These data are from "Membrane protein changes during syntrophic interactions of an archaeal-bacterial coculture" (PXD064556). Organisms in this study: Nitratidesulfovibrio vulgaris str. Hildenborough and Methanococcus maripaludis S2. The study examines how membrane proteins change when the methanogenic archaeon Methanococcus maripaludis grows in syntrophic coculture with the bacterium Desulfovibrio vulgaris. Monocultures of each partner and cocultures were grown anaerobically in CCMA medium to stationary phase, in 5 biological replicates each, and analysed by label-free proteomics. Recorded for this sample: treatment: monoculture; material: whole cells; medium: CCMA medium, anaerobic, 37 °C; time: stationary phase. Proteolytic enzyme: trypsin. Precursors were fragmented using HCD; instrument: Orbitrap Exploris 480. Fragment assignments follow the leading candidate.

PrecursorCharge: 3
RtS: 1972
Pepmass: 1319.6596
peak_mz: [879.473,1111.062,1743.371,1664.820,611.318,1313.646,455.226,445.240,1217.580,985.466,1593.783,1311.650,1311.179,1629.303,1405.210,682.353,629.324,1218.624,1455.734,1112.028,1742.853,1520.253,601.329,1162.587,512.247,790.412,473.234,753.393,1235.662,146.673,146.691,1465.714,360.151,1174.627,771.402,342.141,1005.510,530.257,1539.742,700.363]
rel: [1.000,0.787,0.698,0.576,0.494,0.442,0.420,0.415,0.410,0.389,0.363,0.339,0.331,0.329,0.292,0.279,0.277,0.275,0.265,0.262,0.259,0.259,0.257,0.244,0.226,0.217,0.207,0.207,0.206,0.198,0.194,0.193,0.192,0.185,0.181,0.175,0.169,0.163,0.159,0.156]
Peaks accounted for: b5-H2O at 342.141 | b5 at 360.151 | a6 at 445.240 | b6-H2O at 455.226 | b6 at 473.234 | b7-H2O at 512.247 | b7 at 530.257 | a8 at 601.329 | b8-H2O at 611.318 | b8 at 629.324 | b9-H2O at 682.353 | b9 at 700.363 | b10-H2O at 753.393 | b10 at 771.402 | y8 at 879.473 | b22-H2O²⁺ at 985.466 | y21²⁺ at 1111.062 | y11-NH3 at 1218.624 | y11 at 1235.662 | prec-H2O³⁺ at 1313.646 | y27²⁺ at 1405.210 | y28²⁺ at 1455.734 | y29²⁺ at 1520.253 | b32²⁺ at 1539.742 | y30²⁺ at 1593.783 | y31²⁺ at 1629.303 | y32²⁺ at 1664.820 | y34²⁺ at 1742.853
Sequence: GGTSGIGVAAFETGGFIVDGGHTFGEGKDKIDFRPSSASK (prob. 90%)
Mods: none | Error: +5.8 ppm | Intensity explained: 73% | Protein match: Beta-ribofuranosylaminobenzene 5'-phosphate synthase (mptG, Q6M0J1) | Residues: 130-169 | Residues whose order the peaks leave open: G1-G5, G14-D19, G20-D29, K30-D32, F33-K40